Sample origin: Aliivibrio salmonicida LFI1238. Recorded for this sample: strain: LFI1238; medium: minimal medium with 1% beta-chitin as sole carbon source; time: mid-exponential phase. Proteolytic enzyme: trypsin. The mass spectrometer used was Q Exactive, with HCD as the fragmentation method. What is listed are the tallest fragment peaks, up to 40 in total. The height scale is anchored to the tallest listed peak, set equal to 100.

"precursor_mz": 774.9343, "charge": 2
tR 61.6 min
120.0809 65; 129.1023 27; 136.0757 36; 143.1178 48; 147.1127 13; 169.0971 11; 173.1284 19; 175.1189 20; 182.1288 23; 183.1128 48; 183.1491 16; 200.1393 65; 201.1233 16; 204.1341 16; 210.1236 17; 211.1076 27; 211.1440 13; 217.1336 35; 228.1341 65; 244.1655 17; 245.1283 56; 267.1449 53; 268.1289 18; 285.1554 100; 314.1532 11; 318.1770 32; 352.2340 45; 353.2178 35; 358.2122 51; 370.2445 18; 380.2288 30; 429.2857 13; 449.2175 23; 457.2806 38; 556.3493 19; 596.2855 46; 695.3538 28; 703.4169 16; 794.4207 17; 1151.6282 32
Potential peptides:
- QVGIPFIVVFMNK[Carbamidomethyl] (prob. 45%)
- QVGIPFIVVFM[Carbamidomethyl]NK (prob. 20%)
Same sequence; the site is what is uncertain.
Precursor neutral mass: 1547.854 Da
Peaks accounted for for the first candidate:
120.0809 65 "immonium F"; 129.1023 27 "?"; 136.0757 36 "?"; 143.1178 48 "?"; 147.1127 13 "?"; 169.0971 11 "?"; 173.1284 19 "?"; 175.1189 20 "?"; 182.1288 23 "?"; 183.1128 48 "?"; 183.1491 16 "IP-CO internal"; 200.1393 65 "a2"; 201.1233 16 "?"; 204.1341 16 "y1"; 210.1236 17 "b2-H2O"; 211.1076 27 "b2-NH3"; 211.1440 13 "IP internal"; 217.1336 35 "PF-CO internal"; 228.1341 65 "b2"; 244.1655 17 "?"; 245.1283 56 "PF internal"; 267.1449 53 "b3-H2O"; 268.1289 18 "b3-NH3"; 285.1554 100 "b3"; 314.1532 11 "?"; 318.1770 32 "y2"; 352.2340 45 "?"; 353.2178 35 "?"; 358.2122 51 "IPF internal"; 370.2445 18 "?"; 380.2288 30 "b4-H2O"; 429.2857 13 "?"; 449.2175 23 "y3"; 457.2806 38 "PFIV internal"; 556.3493 19 "PFIVV internal"; 596.2855 46 "y4"; 695.3538 28 "y5"; 703.4169 16 "PFIVVF internal"; 794.4207 17 "y6"; 1151.6282 32 "y9"